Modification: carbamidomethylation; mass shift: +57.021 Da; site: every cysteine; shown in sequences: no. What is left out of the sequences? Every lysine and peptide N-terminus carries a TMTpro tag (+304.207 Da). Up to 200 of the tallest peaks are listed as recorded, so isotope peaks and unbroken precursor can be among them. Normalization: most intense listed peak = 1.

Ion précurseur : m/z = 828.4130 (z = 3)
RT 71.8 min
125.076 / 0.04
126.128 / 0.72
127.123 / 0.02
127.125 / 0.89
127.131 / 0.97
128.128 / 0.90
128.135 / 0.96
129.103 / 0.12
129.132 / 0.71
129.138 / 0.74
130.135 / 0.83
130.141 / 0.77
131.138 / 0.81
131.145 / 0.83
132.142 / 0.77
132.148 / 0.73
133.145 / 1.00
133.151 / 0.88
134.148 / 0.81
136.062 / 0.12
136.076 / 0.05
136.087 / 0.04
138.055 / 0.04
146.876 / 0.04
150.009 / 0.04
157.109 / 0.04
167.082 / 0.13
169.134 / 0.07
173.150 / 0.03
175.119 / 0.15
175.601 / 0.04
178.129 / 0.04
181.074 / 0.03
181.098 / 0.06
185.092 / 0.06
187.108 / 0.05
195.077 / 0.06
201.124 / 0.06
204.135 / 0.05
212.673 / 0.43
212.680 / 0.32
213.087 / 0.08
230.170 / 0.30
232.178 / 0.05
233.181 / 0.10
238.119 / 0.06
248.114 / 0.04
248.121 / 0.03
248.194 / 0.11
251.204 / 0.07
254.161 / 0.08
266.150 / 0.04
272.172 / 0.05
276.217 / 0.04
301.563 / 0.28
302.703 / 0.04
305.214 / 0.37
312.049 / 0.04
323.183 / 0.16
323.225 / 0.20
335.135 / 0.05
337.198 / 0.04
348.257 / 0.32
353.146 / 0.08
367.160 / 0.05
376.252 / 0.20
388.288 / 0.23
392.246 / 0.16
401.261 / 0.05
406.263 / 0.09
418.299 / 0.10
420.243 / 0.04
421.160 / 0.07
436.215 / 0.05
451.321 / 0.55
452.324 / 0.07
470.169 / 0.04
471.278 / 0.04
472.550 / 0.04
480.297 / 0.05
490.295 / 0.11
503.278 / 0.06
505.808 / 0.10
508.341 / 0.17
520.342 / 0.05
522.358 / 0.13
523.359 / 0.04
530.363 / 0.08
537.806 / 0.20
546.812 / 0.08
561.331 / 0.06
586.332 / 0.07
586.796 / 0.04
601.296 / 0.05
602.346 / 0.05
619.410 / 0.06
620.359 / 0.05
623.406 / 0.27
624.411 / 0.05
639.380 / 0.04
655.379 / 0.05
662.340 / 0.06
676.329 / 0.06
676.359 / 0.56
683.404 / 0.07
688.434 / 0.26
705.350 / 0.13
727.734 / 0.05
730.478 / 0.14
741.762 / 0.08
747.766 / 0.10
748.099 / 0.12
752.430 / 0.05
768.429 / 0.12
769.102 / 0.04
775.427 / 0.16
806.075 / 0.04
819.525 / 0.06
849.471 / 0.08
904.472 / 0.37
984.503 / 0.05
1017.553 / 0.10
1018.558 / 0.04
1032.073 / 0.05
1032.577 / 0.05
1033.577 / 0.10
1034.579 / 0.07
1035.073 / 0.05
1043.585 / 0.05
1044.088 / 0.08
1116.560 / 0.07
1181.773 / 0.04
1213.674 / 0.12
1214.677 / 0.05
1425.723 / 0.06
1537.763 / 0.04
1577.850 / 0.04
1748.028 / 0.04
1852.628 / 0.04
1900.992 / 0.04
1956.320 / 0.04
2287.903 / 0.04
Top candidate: ANADVEIIT[+79.9663]PRS[+79.9663]PM[+15.9949]GK (prob. 0.99)
Mods: phosphorylation on T9, phosphorylation on S12 and oxidation on M14 | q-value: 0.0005 | Residues whose order the peaks leave open: I8-T9, P10-S12
Fragment ions: 451.321 is y1+; 508.341 is y2+; 655.379 is y3+; 752.430 is y4+; 586.796 is y7++; 376.252 is b1+; 490.295 is b2+; 561.331 is b3+; 676.359 is b4+; 775.427 is b5+; 904.472 is b6+; 1017.553 is b7+; 688.434 is y4-CH4SO+; 537.806 is y7-H3PO4++; 1213.674 is b9-H3PO4+; 348.257 is a1+; 421.160 is internal-PRS[+79.9663]; 305.214 is cleaved tag; 126.128 is reporter; 127.123 is reporter; 127.125 is reporter; 127.131 is reporter; 128.128 is reporter; 128.135 is reporter; 129.132 is reporter; 129.138 is reporter; 130.135 is reporter; 130.141 is reporter; 131.138 is reporter; 131.145 is reporter; 132.142 is reporter; 132.148 is reporter; 133.145 is reporter; 133.151 is reporter; 134.148 is reporter; 452.324 is y1+ isotope; 1018.558 is b7+ isotope; 1214.677 is b9-H3PO4+ isotope

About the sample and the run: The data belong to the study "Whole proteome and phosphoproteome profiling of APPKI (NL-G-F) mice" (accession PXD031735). Material from Mus musculus was analysed. Experimental condition: material: brain. The digest was prepared with trypsin. Mass spectrometer Q Exactive HF, fragmentation HCD.